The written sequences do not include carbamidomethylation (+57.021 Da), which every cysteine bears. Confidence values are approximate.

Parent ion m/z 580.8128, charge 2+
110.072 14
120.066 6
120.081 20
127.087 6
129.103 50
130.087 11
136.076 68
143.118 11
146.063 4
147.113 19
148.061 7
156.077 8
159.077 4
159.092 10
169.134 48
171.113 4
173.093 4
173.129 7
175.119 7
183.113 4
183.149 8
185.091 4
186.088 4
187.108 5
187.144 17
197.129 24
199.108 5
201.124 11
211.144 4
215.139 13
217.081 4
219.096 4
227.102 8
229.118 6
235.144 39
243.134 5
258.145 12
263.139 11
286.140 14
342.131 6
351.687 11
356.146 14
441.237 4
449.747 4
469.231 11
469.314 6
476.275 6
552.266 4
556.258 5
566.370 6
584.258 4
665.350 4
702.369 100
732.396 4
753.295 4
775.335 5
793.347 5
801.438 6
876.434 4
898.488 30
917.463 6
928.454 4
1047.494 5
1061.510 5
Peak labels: 129.103 is y1-H2O, 130.087 is y1-NH3, 136.076 is imm Y, 147.113 is y1, 235.144 is a2, 263.139 is b2, 351.687 is y6++, 356.146 is int. PEE, 441.237 is y8-NH3++, 449.747 is y8++, 469.231 is int. PEEI, 476.275 is y4, 552.266 is int. PVPEE, 556.258 is int. PEEIS, 665.350 is int. PVPEEI, 702.369 is y6, 801.438 is y7, 898.488 is y8
Ranking:
  VYPVPEEISK - 0.99
Formula: C54H85N11O17 | Monoisotopic mass: 1159.6125 Da | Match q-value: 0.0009 | Protein's organism: Saccharomyces cerevisiae | Observed mass: 1159.611 Da

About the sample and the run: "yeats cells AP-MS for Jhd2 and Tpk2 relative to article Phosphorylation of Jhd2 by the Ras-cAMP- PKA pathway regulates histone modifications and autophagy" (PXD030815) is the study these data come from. The sample was taken from Saccharomyces cerevisiae. Recorded for this sample: material: affinity-purified protein complexes from cell lysate; medium: YPD rich medium; time: grown to OD600 1.0; extract: anti-FLAG or IgG bead affinity purification, on-bead trypsin digest. Digestion of the proteins employed trypsin. The fragmentation method was HCD, and the measurements were made on Q Exactive HF.